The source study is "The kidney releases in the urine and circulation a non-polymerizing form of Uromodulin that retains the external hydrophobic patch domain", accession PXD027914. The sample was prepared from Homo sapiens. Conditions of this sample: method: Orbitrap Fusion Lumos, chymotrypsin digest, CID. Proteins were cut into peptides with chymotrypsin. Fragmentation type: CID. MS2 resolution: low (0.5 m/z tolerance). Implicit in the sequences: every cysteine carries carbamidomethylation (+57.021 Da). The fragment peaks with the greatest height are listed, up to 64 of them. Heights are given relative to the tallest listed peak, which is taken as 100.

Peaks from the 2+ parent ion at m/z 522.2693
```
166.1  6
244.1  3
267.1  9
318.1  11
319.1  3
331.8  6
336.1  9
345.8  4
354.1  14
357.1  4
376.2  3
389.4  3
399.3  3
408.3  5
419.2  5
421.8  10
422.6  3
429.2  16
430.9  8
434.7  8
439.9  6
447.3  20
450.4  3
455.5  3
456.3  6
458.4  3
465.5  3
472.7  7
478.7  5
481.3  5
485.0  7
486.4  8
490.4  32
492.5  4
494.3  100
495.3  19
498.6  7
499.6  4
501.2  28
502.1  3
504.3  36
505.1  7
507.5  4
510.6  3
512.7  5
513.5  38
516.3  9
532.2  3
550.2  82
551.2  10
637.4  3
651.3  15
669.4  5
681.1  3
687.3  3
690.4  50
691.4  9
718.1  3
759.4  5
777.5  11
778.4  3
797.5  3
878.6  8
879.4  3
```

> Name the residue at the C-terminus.
Methionine (M)

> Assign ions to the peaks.
y1: 166.1
b2: 244.1
y2: 267.1
y3-H2O: 336.1
y3: 354.1
b4: 494.3
b4 13C: 495.3
p-H2O++: 513.5
y5-H2O: 532.2
y5: 550.2
y5 13C: 551.2
y6-H2O: 669.4
y6: 687.3
b6: 690.4
b6 13C: 691.4
b7-H2O: 759.4
b7: 777.5
b7 13C: 778.4
b8: 878.6
b8 13C: 879.4

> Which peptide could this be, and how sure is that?
#1 SRIHPVSTM[+15.9949] - 0.99

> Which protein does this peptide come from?
L-lactate dehydrogenase B chain (LDHB, P07195), residues 269 to 277.

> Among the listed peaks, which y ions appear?
y1, y2, y3, y5 and y6.